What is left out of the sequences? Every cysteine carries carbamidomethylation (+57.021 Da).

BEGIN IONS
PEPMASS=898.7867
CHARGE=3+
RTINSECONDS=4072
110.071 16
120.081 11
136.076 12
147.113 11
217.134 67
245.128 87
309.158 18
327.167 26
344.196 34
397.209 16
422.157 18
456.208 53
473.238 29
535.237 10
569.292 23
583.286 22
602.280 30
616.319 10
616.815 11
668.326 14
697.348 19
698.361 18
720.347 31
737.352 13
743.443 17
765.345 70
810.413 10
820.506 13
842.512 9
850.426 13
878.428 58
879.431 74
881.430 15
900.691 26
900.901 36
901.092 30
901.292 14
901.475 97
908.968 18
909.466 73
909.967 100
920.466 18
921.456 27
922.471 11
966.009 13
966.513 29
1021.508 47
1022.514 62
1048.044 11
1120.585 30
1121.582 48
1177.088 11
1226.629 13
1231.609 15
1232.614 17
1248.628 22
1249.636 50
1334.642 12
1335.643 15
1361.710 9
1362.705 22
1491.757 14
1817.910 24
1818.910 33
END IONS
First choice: PFVEEYIPTQEIQVTSIHWSYK
How sure: 0.99
Error: +0.2 ppm | Intensity explained: 46% | Bonds covered: 15 of 21 | Organism: Homo sapiens | Residues the ladder does not order: P1-F2, P8-E11, S16-I17, S20-Y21
Identified fragments: 147.113: y1 | 397.209: y3 | 583.286: y4 | 720.347: y5 | 920.466: y7 | 1021.508: y8 | 1120.585: y9 | 1248.628: y10 | 1361.710: y11 | 908.968: y15^2+ | 245.128: b2 | 344.196: b3 | 473.238: b4 | 602.280: b5 | 765.345: b6 | 878.428: b7 | 1231.609: y10-NH3 | 217.134: a2 | 737.352: a6 | 309.158: internal-PTQ-H2O | 327.167: internal-PTQ | 422.157: internal-EEY | 456.208: internal-PTQE | 535.237: internal-EEYI | 569.292: internal-PTQEI | 697.348: internal-PTQEIQ | 110.071: imm. H | 120.081: imm. F | 136.076: imm. Y | 1232.614: y10-NH3 isotope

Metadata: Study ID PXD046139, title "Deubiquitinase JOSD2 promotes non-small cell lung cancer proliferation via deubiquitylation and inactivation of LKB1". The sample was taken from Homo sapiens. Experimental condition: material: cell lysate affinity pull-down. The sample was digested using trypsin. The spectra come from Q Exactive Plus, and fragmentation was by HCD.